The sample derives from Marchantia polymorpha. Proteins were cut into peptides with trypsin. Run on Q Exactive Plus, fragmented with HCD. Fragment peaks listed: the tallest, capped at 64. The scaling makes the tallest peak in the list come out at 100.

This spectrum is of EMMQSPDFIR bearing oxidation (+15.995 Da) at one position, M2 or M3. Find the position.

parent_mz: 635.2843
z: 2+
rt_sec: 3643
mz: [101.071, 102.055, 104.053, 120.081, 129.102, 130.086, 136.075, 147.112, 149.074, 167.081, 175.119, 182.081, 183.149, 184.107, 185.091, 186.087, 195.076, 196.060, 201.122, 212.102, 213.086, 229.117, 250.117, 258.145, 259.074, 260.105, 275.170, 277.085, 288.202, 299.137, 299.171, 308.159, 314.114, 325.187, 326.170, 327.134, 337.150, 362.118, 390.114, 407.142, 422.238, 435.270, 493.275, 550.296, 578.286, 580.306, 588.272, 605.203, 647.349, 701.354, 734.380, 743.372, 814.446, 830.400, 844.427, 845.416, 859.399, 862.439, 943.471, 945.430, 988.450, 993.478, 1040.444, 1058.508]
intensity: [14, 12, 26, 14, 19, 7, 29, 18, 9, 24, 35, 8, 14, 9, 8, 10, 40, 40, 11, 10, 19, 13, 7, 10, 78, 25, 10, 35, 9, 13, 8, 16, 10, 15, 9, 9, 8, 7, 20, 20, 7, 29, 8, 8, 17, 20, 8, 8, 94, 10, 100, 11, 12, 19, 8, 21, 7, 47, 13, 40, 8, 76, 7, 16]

Position of the modification: M2. Written out: EM(+15.99)MQSPDFIR. Fits M2, not M3: b2 at 277.085 and y8 at 993.478.

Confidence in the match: 99%
Peak identities:
101.071	imm. Q
102.055	a1
104.053	imm. M
120.081	imm. F
167.081	SP-H2O internal
175.119	y1
185.091	SP internal
213.086	b2-CH4SO
259.074	b2-H2O
260.105	MQ internal
277.085	b2
288.202	y2
390.114	b3-H2O
407.142	M(+15.99)MQ internal
435.270	y3
550.296	y4
605.203	b5-H2O
647.349	y5
734.380	y6
844.427	y7-H2O
845.416	y7-NH3
862.439	y7
993.478	y8